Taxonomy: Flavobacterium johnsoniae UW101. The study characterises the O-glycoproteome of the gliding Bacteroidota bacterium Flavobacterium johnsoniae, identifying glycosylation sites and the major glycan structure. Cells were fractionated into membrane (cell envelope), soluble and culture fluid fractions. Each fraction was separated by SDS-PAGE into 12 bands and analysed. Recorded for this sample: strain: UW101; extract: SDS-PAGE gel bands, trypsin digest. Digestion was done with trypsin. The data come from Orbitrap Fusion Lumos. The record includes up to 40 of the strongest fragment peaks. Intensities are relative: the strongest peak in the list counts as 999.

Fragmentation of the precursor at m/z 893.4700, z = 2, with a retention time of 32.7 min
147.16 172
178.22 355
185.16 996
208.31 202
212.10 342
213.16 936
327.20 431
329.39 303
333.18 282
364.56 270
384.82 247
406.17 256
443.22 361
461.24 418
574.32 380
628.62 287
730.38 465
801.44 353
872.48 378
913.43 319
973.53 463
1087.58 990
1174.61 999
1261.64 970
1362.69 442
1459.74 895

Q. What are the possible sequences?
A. LVNPTSSGGTANLLQDAK
How sure: very high, 99%

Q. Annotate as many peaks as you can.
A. a2 (185.16), int. NP (212.10), b2 (213.16), b3 (327.20), y3 (333.18), y4-H2O (443.22), y4 (461.24), y5 (574.32), y15^2 (730.38), y7 (801.44), y8 (872.48), y9 (973.53), y11 (1087.58), y12 (1174.61), y13 (1261.64), y14 (1362.69), y15 (1459.74)

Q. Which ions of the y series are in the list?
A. y3, y4, y5, y7, y8, y9, y11, y12, y13, y14 and y15.

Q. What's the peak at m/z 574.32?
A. At m/z 574.32: y5, corresponding to the last 5 residues (LQDAK), charge 1+.

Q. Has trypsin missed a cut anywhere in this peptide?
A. The peptide contains none.

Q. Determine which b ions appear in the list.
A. b2 and b3.